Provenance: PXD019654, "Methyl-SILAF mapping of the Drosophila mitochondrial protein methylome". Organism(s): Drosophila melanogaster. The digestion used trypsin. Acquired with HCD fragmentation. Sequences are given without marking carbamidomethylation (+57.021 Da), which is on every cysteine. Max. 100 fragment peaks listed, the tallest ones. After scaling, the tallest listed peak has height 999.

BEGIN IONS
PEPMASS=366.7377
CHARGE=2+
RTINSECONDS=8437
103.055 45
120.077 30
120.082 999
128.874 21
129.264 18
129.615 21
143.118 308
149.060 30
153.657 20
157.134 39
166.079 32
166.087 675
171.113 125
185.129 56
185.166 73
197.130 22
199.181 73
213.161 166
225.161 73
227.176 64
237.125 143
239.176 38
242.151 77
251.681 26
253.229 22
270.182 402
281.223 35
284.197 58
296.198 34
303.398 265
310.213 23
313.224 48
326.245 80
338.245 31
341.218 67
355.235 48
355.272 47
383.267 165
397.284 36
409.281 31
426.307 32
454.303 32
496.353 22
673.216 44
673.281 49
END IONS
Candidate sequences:
- GLVLIAF, 0.95
PTMs: none | Monoisotopic mass: 731.4582 Da | Explained intensity: 73% | Backbone bonds with an ion: 5 of 6 | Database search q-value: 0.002 | Organism: Bos taurus | Specificity: one end was not made by the enzyme
Interpreted peaks: F immonium 120.082, y(1) 166.087, b(3) 270.182, a(2) 143.118, internal-LV 213.161, b(4) 383.267, y(2) 237.125, b(2) 171.113, internal-LVL 326.245, internal-LV-CO 185.166, internal-LI-CO 199.181, internal-LI 227.176, internal-IA 185.129, a(4) 355.272, internal-IA-CO 157.134, internal-VLIA 397.284, b(5) 496.353